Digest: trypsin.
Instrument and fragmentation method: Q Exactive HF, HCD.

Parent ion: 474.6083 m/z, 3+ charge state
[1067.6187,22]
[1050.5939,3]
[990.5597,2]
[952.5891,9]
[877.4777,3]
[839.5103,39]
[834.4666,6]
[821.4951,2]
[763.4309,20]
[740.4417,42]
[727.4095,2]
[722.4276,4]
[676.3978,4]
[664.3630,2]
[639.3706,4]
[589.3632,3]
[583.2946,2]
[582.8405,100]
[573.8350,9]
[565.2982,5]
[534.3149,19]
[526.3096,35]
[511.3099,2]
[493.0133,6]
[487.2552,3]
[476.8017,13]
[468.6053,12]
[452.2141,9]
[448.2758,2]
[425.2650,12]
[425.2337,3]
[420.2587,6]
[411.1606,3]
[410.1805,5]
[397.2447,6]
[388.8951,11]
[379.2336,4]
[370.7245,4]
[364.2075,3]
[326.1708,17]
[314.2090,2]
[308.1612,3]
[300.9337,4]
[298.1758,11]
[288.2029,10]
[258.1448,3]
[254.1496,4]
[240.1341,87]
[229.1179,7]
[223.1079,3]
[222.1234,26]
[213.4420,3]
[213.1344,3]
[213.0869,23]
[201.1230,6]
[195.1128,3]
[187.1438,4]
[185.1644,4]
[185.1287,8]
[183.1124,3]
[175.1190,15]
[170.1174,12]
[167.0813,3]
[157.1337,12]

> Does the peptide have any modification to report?
Yes. On the peptide: hydroxyisobutyrylation on K7.

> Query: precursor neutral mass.
In daltons, 1420.803, from (m/z − 1.00728) × 3.

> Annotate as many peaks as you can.
582.84 y9^2
240.13 b2-H2O
740.44 y5
839.51 y6
526.31 y4
213.09 int. PD
1067.62 y8
534.31 y8^2
326.17 int. PDL
175.12 y1
476.80 y7^2
468.61 p-H2O^3
425.27 y3
388.90 y9^3
288.20 y2
952.59 y7
452.21 b4-H2O
573.84 y9-H2O^2
229.12 int. DL
201.12 int. DL-CO
420.26 y6^2
565.30 b5-H2O
370.72 y5^2
639.37 int. PDLVK(hib)
722.43 y5-H2O
258.14 b2
213.13 y3^2
1050.59 y8-NH3
664.36 b6-H2O
821.50 y6-H2O
314.21 int. VK(hib)

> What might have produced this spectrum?
1. EKPDLVK(hib)THLR, fairly confident